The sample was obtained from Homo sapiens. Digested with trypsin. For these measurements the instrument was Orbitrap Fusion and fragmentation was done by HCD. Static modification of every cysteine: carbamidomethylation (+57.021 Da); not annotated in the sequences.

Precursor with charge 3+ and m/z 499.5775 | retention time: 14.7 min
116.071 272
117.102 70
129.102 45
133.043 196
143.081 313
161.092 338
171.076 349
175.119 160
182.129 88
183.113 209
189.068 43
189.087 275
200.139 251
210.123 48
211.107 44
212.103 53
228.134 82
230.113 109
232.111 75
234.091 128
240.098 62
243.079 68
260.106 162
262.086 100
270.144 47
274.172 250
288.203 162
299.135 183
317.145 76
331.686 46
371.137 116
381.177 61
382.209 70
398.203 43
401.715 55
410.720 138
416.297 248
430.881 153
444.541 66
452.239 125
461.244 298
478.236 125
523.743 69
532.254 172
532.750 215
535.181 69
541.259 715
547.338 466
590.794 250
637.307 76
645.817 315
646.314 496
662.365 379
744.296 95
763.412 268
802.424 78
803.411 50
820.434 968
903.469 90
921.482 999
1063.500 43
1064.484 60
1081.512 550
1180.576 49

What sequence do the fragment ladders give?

The neutral mass is 1495.711 Da for the 3+ precursor at m/z 499.5775.

y fragments, read from the C-terminus, starting with one water and one proton (19.018):
y1 175.119: +156.101 = R
y2 288.203: +113.084 = L/I
y3 416.297: +128.094 = K
y4 547.338: +131.041 = M
y5 662.365: +115.027 = D
y6 763.412: +101.047 = T
y7 820.434: +57.022 = G
y8 921.482: +101.048 = T
y9 1081.512: +160.030 = C(+57.02)
y10 1180.576: +99.064 = V
From the end of the y ladder to the whole peptide (MH+): 316.14 = a gap consistent with C(+57.02) + R

b series from the N-terminal end, starting value H+ (1.007):
b2 189.087: +188.080 = a gap consistent with G + M, or S + T
b3 317.145: +128.058 = Q

The steps fix {188.080}QVCTGTDMKLR, where a mass stands for residues that they leave open. L = Leu or Ile.

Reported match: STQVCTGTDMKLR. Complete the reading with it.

Gap 188.080 -> ST (188.080)
The peptide's calculated mass is 1495.712 Da.

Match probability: 99%
Fragment matches:
* 175.119 = y1
* 288.203 = y2
* 416.297 = y3
* 547.338 = y4
* 274.172 = y4^2
* 662.365 = y5
* 331.686 = y5^2
* 763.412 = y6
* 382.209 = y6^2
* 820.434 = y7
* 410.720 = y7^2
* 921.482 = y8
* 461.244 = y8^2
* 1081.512 = y9
* 541.259 = y9^2
* 1180.576 = y10
* 590.794 = y10^2
* 189.087 = b2
* 317.145 = b3
* 200.139 = y3-NH3^2
* 802.424 = y7-H2O
* 803.411 = y7-NH3
* 401.715 = y7-H2O^2
* 903.469 = y8-H2O
* 452.239 = y8-H2O^2
* 1063.500 = y9-H2O
* 1064.484 = y9-NH3
* 532.254 = y9-H2O^2
* 532.750 = y9-NH3^2
* 645.817 = y11-H2O^2
* 646.314 = y11-NH3^2
* 171.076 = b2-H2O
* 299.135 = b3-H2O
* 398.203 = b4-H2O
* 161.092 = a2
* 212.103 = int TQ-H2O
* 228.134 = int QV
* 230.113 = int TQ
* 232.111 = int VC-CO
* 234.091 = int CT-CO
* 260.106 = int VC
* 262.086 = int CT
* 133.043 = immonium C(cam)